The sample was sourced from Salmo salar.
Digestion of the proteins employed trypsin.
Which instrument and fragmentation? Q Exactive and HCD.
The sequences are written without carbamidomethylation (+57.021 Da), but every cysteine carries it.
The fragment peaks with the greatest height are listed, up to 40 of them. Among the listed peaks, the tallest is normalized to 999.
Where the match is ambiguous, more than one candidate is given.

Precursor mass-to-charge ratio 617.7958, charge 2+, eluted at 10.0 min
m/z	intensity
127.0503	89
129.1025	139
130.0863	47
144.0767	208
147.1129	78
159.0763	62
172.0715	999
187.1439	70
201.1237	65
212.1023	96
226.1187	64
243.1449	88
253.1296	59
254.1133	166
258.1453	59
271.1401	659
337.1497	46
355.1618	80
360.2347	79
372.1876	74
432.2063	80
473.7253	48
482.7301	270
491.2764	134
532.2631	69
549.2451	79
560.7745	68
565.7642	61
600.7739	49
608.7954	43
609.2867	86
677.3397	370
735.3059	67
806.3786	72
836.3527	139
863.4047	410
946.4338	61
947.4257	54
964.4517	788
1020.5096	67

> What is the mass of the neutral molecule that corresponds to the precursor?
It comes to 1233.577 Da, via (m/z − 1.00728) × 2.

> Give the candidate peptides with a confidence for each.
NGVTGEGEMGRK [almost certain]

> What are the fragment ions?
y1+ at 147.1129 | y3+ at 360.2347 | y4+ at 491.2764 | y6+ at 677.3397 | y7+ at 806.3786 | y8+ at 863.4047 | y8++ at 432.2063 | y9+ at 964.4517 | y9++ at 482.7301 | y10++ at 532.2631 | y11++ at 560.7745 | b2+ at 172.0715 | b3+ at 271.1401 | b4+ at 372.1876 | y1-H2O+ at 129.1025 | y1-NH3+ at 130.0863 | y9-H2O+ at 946.4338 | y9-NH3+ at 947.4257 | y9-H2O++ at 473.7253 | b3-H2O+ at 253.1296 | b3-NH3+ at 254.1133 | b4-NH3+ at 355.1618 | a2+ at 144.0767 | a3+ at 243.1449 | parent-H2O++ at 608.7954 | parent-NH3++ at 609.2867 | int(TG) at 159.0763 | int(VT) at 201.1237 | int(GVT) at 258.1453

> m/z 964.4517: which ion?
You are looking at y9+ at m/z 964.4517, which corresponds to the last 9 residues (TGEGEMGRK), charge 1+.

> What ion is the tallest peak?
The signal at m/z 172.0715 is annotated b2+: the first 2 residues (NG), charge 1+.